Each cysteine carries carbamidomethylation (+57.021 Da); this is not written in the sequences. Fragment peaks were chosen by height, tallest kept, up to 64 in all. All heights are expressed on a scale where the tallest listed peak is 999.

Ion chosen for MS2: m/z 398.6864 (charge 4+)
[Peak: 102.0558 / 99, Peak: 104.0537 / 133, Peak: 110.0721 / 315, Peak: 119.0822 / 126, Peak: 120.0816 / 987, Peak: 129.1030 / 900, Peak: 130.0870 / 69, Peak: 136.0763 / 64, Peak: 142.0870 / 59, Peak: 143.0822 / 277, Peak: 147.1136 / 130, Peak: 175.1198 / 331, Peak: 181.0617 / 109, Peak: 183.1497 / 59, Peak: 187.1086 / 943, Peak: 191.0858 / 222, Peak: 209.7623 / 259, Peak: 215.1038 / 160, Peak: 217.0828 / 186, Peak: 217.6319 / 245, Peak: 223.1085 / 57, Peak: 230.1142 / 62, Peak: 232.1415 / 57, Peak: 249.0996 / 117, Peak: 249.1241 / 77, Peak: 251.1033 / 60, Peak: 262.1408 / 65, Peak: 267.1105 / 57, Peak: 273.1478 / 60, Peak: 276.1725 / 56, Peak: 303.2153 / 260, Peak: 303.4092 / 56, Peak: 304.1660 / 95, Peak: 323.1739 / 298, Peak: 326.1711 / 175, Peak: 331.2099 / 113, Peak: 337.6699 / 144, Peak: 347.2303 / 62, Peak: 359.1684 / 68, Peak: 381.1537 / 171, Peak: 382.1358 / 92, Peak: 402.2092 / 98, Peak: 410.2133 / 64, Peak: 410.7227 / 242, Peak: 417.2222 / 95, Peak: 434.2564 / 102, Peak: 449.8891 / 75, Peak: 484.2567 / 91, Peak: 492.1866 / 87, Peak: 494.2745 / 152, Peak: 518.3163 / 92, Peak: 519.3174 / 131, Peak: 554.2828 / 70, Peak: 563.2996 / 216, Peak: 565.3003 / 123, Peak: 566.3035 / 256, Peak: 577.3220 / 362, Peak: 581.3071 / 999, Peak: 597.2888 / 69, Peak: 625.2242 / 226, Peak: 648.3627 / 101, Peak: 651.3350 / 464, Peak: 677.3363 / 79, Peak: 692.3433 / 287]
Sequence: DEHQDFKEEMKR, 99%
Modifications: none | Calculated monoisotopic mass: 1590.7097 Da | Source protein: Small ribosomal subunit protein mS33 (mRpS33, Q9VEV5) | Order taken from the database: D1-E2, Q4-D5
Fragment matches:
mz,ion
102.06,imm E
104.05,imm M
110.07,imm H
120.08,imm F
175.12,y1
217.08,a2
217.63,y3 2+
273.15,y4-H2O 2+
303.22,y2
323.17,y7 3+
337.67,y5-H2O 2+
381.15,internal-HQD
382.14,b3
402.21,y6-NH3 2+
410.72,y6 2+
434.26,y3
449.89,y10 3+
484.26,y7 2+
492.19,b4-H2O
563.30,y4
597.29,y9-NH3 2+
625.22,b5
692.34,y5

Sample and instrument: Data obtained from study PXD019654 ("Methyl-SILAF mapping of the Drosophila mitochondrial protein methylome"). This one is from Drosophila melanogaster. The proteins were cleaved with trypsin. Fragmentation = HCD.